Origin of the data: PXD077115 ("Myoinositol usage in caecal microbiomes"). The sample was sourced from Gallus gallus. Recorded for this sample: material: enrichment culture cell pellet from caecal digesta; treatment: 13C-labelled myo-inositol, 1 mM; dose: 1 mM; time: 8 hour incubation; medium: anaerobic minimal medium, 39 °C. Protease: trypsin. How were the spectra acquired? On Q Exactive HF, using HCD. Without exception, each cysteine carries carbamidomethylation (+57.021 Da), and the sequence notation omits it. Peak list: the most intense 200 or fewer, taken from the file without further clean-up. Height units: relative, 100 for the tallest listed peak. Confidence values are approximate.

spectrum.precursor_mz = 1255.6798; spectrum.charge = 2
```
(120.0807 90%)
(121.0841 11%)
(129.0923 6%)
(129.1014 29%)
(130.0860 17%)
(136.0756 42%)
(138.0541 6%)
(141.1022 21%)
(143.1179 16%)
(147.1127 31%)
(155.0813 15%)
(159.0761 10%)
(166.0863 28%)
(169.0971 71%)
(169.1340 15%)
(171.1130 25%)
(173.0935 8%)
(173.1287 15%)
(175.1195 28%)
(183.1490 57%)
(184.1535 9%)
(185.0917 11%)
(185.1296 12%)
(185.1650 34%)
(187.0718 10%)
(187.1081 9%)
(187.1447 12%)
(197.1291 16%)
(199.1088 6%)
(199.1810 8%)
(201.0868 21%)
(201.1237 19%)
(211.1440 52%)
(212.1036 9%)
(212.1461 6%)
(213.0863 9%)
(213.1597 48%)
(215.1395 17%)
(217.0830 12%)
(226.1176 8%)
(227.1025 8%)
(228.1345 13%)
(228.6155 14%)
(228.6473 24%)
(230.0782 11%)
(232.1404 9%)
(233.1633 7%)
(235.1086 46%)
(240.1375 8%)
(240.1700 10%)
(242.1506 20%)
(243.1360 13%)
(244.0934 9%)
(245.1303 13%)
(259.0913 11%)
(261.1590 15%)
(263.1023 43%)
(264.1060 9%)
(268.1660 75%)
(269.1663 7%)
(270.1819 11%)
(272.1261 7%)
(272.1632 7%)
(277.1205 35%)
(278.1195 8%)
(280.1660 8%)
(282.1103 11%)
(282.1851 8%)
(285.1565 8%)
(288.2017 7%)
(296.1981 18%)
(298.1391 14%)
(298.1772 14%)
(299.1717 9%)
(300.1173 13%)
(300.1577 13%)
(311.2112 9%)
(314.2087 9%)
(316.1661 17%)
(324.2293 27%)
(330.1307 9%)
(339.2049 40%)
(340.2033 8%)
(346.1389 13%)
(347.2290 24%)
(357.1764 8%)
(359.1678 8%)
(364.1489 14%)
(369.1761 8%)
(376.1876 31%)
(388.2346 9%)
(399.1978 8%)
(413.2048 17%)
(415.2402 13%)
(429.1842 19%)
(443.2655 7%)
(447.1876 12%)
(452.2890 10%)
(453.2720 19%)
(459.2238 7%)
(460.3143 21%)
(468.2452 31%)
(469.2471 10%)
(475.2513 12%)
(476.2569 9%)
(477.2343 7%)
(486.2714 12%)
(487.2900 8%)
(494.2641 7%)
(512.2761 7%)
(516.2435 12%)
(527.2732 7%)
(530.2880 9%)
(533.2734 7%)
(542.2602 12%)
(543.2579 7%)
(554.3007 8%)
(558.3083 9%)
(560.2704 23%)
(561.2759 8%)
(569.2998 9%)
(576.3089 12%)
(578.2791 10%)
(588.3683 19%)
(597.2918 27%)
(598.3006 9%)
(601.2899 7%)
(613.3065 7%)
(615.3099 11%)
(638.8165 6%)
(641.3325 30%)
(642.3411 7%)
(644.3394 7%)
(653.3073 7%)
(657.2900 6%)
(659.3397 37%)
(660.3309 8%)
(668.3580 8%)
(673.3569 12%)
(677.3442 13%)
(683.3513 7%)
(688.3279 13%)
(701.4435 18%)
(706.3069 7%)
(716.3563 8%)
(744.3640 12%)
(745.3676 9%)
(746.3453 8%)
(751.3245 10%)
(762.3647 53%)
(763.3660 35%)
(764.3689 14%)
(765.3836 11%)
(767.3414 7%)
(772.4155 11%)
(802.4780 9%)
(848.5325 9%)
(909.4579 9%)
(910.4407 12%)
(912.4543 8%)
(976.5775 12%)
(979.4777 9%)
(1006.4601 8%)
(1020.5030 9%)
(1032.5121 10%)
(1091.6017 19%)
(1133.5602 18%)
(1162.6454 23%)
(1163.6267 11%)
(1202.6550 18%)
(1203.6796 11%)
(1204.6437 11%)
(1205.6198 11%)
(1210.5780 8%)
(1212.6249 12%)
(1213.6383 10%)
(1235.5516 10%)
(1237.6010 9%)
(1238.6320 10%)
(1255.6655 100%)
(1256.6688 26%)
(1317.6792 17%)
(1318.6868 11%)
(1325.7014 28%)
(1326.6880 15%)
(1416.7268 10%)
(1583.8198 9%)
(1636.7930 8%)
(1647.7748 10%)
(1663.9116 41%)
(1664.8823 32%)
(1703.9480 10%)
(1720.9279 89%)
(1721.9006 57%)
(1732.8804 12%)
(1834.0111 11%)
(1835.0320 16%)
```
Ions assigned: imm F = 120.0807 | y15 = 1720.9279 | int. IGP = 268.1660 | b2 = 213.1597 | imm Y = 136.0756 | y14 = 1663.9116 | int. PLQ = 339.2049 | b6-H2O = 659.3397 | a2 = 185.1650 | int. LFD = 376.1876 | y1 = 147.1127 | y1-H2O = 129.1014 | y11 = 1325.7014 | y3 = 347.2290 | y10 = 1162.6454 | y4 = 460.3143 | y5 = 588.3683 | y9 = 1091.6017 | int. LSI-H2O = 296.1981 | y6 = 701.4435 | y1-NH3 = 130.0860 | int. FDT = 364.1489 | int. PLQYAD = 688.3279 | int. FDT-H2O = 346.1389 | b6 = 677.3442 | b4 = 475.2513 | b5 = 576.3089 | y8 = 976.5775 | y16 = 1834.0111 | imm F M+1 = 121.0841 | b7-H2O = 772.4155 | y7 = 848.5325 | int. LSI = 314.2087 | int. LFDT = 477.2343 | int. IGP M+1 = 269.1663
Top candidate: VLFDTTIGPLQYADQFLQLSIK
P(correct): 99%
PTMs: none | Formula: C118H184N26O34 | Theoretical neutral mass: 2509.3468 Da | Explained intensity: 29% | Bonds covered: 16 of 21 | Protein: alpha-glucosidase (SI, A0A8V0X7U5) | Protein positions: 192-213 | Precursor neutral mass: 2509.345 Da